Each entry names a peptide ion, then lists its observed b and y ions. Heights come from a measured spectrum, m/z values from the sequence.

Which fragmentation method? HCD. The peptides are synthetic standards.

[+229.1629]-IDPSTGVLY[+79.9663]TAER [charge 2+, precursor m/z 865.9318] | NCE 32
175.119; 16 = y1 | 304.162; 4 = y2 | 343.254; 16 = b1 | 375.199; 2 = y3 | 458.281; 100 = b2 | 476.246; 2 = y4
555.334; 1 = b3 | 642.366; 2 = b4 | 719.276; 2 = y5 | 743.414; 3 = b5 | 800.435; 3 = b6 | 832.360; 3 = y6
899.504; 7 = b7 | 988.450; 4 = y8 | 1012.588; 3 = b8 | 1089.498; 3 = y9 | 1273.582; 47 = y11 | 1388.609; 6 = y12
1427.702; 1 = b11 | 1556.745; 3 = b12

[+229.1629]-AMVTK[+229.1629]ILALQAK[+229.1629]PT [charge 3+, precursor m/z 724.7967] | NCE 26
217.118; 20 = y2 | 301.207; 10 = b1 | 432.248; 5 = b2 | 495.315; 15 = b5^2 | 531.316; 5 = b3 | 551.857; 45 = b6^2
574.376; 25 = y3 | 608.399; 80 = b7^2 | 643.917; 75 = b8^2 | 645.413; 35 = y4 | 700.459; 100 = b9^2 | 764.488; 75 = b10^2
773.472; 30 = y5 | 800.007; 45 = b11^2 | 821.537; 10 = y11^2 | 886.556; 20 = y6 | 957.593; 15 = y7 | 978.636; 15 = b12^2
1070.677; 10 = y8

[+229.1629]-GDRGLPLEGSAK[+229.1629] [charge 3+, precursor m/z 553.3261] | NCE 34
267.676; 4 = y3^2 | 279.664; 14 = b3^2 | 308.174; 11 = b4^2 | 364.716; 18 = b5^2 | 376.276; 34 = y1 | 402.219; 16 = b2
413.243; 14 = b6^2 | 447.313; 29 = y2 | 465.777; 24 = y7^2 | 469.785; 30 = b7^2 | 534.306; 78 = b8^2 | 562.817; 17 = b9^2
591.366; 100 = y4 | 606.333; 22 = b10^2 | 615.341; 3 = b4 | 628.880; 30 = y10^2 | 641.851; 10 = b11^2 | 720.409; 55 = y5
728.425; 10 = b5 | 833.493; 14 = y6 | 930.546; 17 = y7 | 938.562; 3 = b7 | 1067.605; 5 = b8

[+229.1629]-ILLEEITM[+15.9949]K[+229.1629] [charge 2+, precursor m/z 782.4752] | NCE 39
343.254; 100 = b1 | 376.276; 41 = y1 | 456.338; 76 = b2 | 523.311; 6 = y2 | 569.422; 44 = b3 | 624.359; 12 = y3
698.465; 42 = b4 | 737.443; 5 = y4 | 827.508; 56 = b5 | 866.485; 6 = y5 | 940.592; 26 = b6 | 995.528; 5 = y6
1041.639; 14 = b7 | 1108.612; 6 = y7 | 1221.696; 5 = y8

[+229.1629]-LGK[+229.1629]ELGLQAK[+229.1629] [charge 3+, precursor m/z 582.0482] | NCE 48
343.254; 52 = b1 | 376.276; 100 = y1 | 379.270; 14 = b3^2 | 400.276; 32 = b2 | 443.792; 59 = b4^2 | 447.313; 85 = y2
500.334; 19 = b5^2 | 528.845; 68 = b6^2 | 575.371; 41 = y3 | 585.387; 18 = b7^2 | 649.416; 15 = b8^2 | 688.456; 10 = y4
701.445; 30 = y9^2 | 745.477; 42 = y5 | 757.534; 9 = b3 | 858.561; 31 = y6 | 886.576; 18 = b4 | 987.604; 10 = y7
1056.682; 11 = b6

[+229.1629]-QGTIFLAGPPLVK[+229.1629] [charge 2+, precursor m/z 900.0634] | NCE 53
358.229; 59 = b1 | 376.276; 37 = y1 | 415.250; 54 = b2 | 475.344; 16 = y2 | 516.298; 100 = b3 | 588.428; 4 = y3
629.382; 48 = b4 | 685.481; 10 = y4 | 776.450; 29 = b5 | 782.534; 2 = y5 | 889.534; 7 = b6 | 960.572; 4 = b7
1017.593; 3 = b8

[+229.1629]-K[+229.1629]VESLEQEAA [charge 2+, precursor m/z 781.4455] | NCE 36
161.092; 10 = y2 | 508.331; 35 = b5^2 | 572.853; 92 = b6^2 | 587.428; 16 = b1 | 636.882; 100 = b7^2 | 686.497; 6 = b2
701.403; 73 = b8^2 | 736.922; 14 = b9^2 | 815.539; 12 = b3 | 902.571; 12 = b4 | 1015.655; 11 = b5 | 1144.698; 18 = b6
1272.756; 5 = b7

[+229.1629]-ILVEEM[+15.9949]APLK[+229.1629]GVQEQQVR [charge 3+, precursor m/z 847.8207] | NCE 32
175.119; 47 = y1 | 274.187; 7 = y2 | 343.254; 95 = b1 | 402.246; 7 = y3 | 456.338; 59 = b2 | 530.305; 39 = y4
555.407; 48 = b3 | 650.880; 21 = y9^2 | 659.347; 11 = y5 | 684.449; 40 = b4 | 755.949; 100 = y11^2 | 787.406; 17 = y6
791.467; 36 = y12^2 | 799.983; 39 = b10^2 | 813.492; 43 = b5 | 828.494; 9 = b11^2 | 864.985; 18 = y13^2 | 878.028; 14 = b12^2
886.474; 7 = y7 | 929.506; 16 = y14^2 | 942.057; 6 = b13^2 | 943.496; 38 = y8 | 960.527; 14 = b6 | 994.028; 16 = y15^2
1006.579; 12 = b14^2 | 1031.564; 18 = b7 | 1043.562; 16 = y16^2 | 1100.104; 26 = y17^2 | 1134.637; 5 = b16^2 | 1184.172; 9 = b17^2
1510.890; 5 = y11